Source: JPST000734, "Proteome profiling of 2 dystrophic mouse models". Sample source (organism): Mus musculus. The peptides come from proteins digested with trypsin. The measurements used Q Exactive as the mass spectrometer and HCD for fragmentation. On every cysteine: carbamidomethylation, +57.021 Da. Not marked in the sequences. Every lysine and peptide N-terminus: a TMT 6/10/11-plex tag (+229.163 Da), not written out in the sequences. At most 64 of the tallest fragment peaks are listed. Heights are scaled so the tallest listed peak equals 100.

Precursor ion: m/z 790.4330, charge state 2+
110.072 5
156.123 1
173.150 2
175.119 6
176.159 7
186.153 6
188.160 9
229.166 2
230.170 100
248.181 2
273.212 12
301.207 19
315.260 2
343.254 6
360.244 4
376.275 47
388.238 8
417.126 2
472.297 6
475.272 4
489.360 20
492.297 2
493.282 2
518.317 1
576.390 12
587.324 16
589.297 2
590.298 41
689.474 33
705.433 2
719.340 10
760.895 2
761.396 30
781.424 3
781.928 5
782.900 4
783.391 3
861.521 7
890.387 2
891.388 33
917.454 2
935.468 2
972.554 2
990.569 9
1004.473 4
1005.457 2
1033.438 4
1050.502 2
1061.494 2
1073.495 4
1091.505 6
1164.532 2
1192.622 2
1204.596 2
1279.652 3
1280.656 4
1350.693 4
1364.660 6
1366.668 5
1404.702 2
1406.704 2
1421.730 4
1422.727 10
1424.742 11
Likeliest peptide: ASSDEGDLSLK (99%)
Formula: C61[13C]8H116N14[15N]2O25
Precursor mass error: +0.5 ppm
Cleavages seen: 9 of 10
Species: Mus musculus
Measured neutral mass: 1578.851 Da
Order taken from the database: G6-D7
Explained peaks: 230.170 [intact tag], 376.275 [y1], 590.298 [b4], 891.388 [b7], 689.474 [y4], 489.360 [y2], 301.207 [b1], 273.212 [a1], 576.390 [y3], 719.340 [b5], 990.569 [y7], 388.238 [b2], 861.521 [y6], 1091.505 [b9], 781.928 [precursor-H2O^2 13C], 360.244 [a2], 1004.473 [b8], 475.272 [b3], 1073.495 [b9-H2O], 1280.656 [y10 13C], 781.424 [precursor-H2O^2], 1279.652 [y10], 1192.622 [y9], 1204.596 [b10], 972.554 [y7-H2O], 417.126 [internal DEGD]